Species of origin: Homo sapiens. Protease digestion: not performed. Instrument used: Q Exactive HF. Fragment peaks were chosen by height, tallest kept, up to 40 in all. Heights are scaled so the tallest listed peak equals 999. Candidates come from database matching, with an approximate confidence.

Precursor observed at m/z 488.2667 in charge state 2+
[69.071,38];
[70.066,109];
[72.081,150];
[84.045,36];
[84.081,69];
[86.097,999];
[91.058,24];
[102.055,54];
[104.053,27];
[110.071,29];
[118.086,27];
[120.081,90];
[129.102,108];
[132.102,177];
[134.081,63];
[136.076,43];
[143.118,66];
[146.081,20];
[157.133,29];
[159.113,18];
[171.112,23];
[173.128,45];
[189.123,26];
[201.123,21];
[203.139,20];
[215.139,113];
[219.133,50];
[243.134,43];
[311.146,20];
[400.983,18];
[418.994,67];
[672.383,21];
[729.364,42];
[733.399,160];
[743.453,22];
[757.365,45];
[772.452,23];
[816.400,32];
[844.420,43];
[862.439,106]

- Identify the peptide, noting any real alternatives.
  #1 IEFRGPSGL, probability 98%

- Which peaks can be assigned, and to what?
  Imm-P	70.066
Imm-E-H2O	84.045
Imm-L/I	86.097
Imm-E	102.055
Imm-F	120.081
y1	132.102
y2-H2O	171.112
y2	189.123
a2	215.139
b2	243.134
y7	733.399
y8	862.439

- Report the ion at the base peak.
  For m/z 86.097, the assignment is Imm-L/I: the immonium ion of leucine or isoleucine.

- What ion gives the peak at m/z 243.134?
  m/z 243.134 is due to b2, that is, the first 2 residues (IE), charge 1+.